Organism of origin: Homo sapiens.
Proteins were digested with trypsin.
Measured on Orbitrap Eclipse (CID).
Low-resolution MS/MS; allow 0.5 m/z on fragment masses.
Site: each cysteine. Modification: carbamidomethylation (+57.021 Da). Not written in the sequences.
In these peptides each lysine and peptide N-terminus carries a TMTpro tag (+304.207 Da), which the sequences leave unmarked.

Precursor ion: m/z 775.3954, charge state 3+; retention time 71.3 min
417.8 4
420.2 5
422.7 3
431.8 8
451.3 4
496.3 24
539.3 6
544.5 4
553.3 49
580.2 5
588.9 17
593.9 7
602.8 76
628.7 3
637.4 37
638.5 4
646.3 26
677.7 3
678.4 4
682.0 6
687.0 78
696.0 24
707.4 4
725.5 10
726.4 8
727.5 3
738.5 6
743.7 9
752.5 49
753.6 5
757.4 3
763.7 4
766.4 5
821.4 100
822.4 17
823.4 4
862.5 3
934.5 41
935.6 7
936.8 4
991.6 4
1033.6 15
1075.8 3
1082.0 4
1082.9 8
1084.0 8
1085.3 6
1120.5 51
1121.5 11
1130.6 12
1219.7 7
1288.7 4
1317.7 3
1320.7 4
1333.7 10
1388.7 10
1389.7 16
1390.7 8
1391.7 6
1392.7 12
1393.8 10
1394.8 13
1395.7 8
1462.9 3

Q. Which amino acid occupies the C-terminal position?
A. It is arginine (R).

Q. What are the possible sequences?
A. IGYSHENVSVIPNCQFR (confident)

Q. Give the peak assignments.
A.
  431.8 b5 2+
  496.3 b6 2+
  553.3 b7 2+
  593.9 b8-H2O 2+
  602.8 b8 2+
  637.4 b9-H2O 2+
  646.3 b9 2+
  687.0 b10-H2O 2+
  696.0 b10 2+
  725.5 b4
  743.7 b11-H2O 2+
  752.5 b11 2+
  821.4 y6
  822.4 y6 M+1
  862.5 b5
  934.5 y7
  935.6 y7 M+1
  991.6 b6
  1033.6 y8
  1075.8 b16 2+
  1120.5 y9
  1121.5 y9 M+1
  1219.7 y10
  1333.7 y11
  1462.9 y12

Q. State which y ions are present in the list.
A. y6, y7, y8, y9, y10, y11 and y12.